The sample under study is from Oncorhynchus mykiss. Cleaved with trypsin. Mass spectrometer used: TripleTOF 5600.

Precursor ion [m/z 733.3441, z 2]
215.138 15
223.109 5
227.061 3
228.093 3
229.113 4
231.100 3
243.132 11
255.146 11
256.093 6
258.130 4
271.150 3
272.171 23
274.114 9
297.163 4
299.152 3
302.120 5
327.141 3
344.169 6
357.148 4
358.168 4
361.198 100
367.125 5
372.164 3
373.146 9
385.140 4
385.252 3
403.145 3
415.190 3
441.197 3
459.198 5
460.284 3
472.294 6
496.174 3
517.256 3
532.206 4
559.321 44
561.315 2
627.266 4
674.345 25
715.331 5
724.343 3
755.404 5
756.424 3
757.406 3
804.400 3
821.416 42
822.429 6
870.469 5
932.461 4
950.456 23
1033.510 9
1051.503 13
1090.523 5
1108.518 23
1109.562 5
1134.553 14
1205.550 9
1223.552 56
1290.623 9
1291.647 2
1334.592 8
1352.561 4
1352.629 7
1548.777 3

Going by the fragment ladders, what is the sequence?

The precursor has m/z 733.3441 and charge 2+, which gives a neutral mass of 1464.674 Da.

y series read C-terminus first; origin at water plus a proton (19.018):
y2 272.171: +253.153 = possibly P + R
y3 385.252: +113.081 = L/I
y4 472.294: +87.042 = S
y5 559.321: +87.027 = S
y6 674.345: +115.024 = D
y7 821.416: +147.071 = F
y8 950.456: +129.040 = E
y9 1051.503: +101.047 = T
y10 1108.518: +57.015 = G
y11 1223.552: +115.034 = D
The gap from the last y ion to the whole peptide (MH+) is 242.13, which corresponds to possibly E + L/I, or K + N

b ladder, read from the N-terminal end, beginning with a proton (1.007):
b2 243.132: +242.125 = possibly E + L/I, or K + N
b3 358.168: +115.036 = D
b4 415.190: +57.022 = G

These singly charged ions give only part of the sequence: [242.125 Da]DGTEFDSSL[253.153 Da]. Leu and Ile weigh the same, so both are written L.

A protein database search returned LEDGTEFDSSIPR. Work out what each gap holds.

LE weighs 242.127, for the gap of 242.125.
PR weighs 253.154, for the gap of 253.153.
The peptide's calculated mass is 1464.673 Da.

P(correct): 99%
Peaks accounted for: 272.17 = y2, 385.25 = y3, 472.29 = y4, 559.32 = y5, 674.35 = y6, 821.42 = y7, 950.46 = y8, 1051.50 = y9, 1108.52 = y10, 1223.55 = y11, 243.13 = b2, 358.17 = b3, 415.19 = b4, 255.15 = y2-17, 804.40 = y7-17, 932.46 = y8-18, 1033.51 = y9-18, 517.26 = y9-18^2, 1090.52 = y10-18, 1205.55 = y11-18, 1334.59 = y12-18, 627.27 = b6-18, 215.14 = a2, 724.34 = precursor-18^2, 403.15 = int. EDGT